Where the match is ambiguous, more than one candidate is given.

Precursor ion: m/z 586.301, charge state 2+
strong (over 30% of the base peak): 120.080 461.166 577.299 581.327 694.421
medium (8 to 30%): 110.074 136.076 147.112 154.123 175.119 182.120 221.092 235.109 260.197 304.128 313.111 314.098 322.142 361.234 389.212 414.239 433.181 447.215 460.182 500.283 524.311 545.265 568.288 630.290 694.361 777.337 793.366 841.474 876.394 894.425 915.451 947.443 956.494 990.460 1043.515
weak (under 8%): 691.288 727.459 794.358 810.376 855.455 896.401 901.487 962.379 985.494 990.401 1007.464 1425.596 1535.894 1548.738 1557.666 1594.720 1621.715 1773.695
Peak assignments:
y1 +K: 147.112
y2 +L: 260.197
y4 +YT: 524.311
y5 +G: 581.327
y6 +L: 694.421
y7 +F: 841.474
y8 +D: 956.494
b3-H2O: 313.111
b3-NH3: 314.098
b4-H2O: 460.182
b4-NH3: 461.166
b6-H2O: 630.290
b7-H2O: 793.366
b9-H2O: 1007.464
precursor-H2O++: 577.299
internal-GY: 221.092
immonium F: 120.080
immonium Y: 136.076
Putative IDs:
  QSDFLGYTLK (0.99)
Modified residues: none | Formula: C54H82N12O17 | Share of listed intensity explained: 55% | Cleavages seen: 7 of 9 | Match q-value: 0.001 | Neutral mass: 1170.587 Da

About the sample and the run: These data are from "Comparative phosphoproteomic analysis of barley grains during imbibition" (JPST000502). Recorded for this sample: organism: Hordeum vulgare; strain: Golden Promise; material: embryo; extract: phosphopeptide enrichment (HAMMOC, titania). The protease here was trypsin. The instrument in this experiment was TripleTOF 5600.